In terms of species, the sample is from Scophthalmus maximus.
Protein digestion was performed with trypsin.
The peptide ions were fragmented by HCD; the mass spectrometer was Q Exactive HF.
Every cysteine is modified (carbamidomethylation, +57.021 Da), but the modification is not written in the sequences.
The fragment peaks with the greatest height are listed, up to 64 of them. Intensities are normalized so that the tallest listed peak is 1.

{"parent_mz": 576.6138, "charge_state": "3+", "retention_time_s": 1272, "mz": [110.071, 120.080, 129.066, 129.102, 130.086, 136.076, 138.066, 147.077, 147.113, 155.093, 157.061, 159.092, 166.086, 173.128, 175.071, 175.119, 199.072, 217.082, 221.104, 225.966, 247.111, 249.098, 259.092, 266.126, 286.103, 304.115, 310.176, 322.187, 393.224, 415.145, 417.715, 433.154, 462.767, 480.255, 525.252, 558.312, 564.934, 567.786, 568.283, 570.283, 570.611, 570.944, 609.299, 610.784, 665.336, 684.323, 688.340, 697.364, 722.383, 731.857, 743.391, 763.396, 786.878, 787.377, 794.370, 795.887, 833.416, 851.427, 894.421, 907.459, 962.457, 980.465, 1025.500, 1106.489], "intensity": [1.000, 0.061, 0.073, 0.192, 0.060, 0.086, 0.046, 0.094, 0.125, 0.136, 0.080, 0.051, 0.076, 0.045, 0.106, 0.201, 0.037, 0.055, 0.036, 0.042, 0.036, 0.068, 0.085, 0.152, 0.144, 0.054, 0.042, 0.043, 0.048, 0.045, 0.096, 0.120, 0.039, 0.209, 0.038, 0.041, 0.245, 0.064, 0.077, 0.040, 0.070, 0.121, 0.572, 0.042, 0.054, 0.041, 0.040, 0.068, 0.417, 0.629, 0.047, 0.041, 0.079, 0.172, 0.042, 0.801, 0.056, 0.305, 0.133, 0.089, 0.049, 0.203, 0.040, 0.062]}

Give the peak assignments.
175.12 is y1, 1106.49 is y8, 688.34 is y10^2, 731.86 is y11^2, 795.89 is y12^2, 266.13 is b2, 417.72 is b7^2, 610.78 is b10^2, 684.32 is b11^2, 786.88 is y12-H2O^2, 787.38 is y12-NH3^2, 249.10 is b2-NH3, 570.61 is p-H2O^3, 570.94 is p-NH3^3, 259.09 is int. EE, 110.07 is immonium H, 120.08 is immonium F, 159.09 is immonium W

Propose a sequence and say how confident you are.
HQSLRPDQEEFWR
Confidence in the match: high

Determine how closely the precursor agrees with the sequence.
From the calculated m/z, 576.6131, an error of +1.2 ppm follows.

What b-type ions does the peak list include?
b2, b7, b10 and b11.

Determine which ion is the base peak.
Identity of m/z 110.071: immonium H - the immonium ion of histidine.

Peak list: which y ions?
y1, y8, y10, y11 and y12.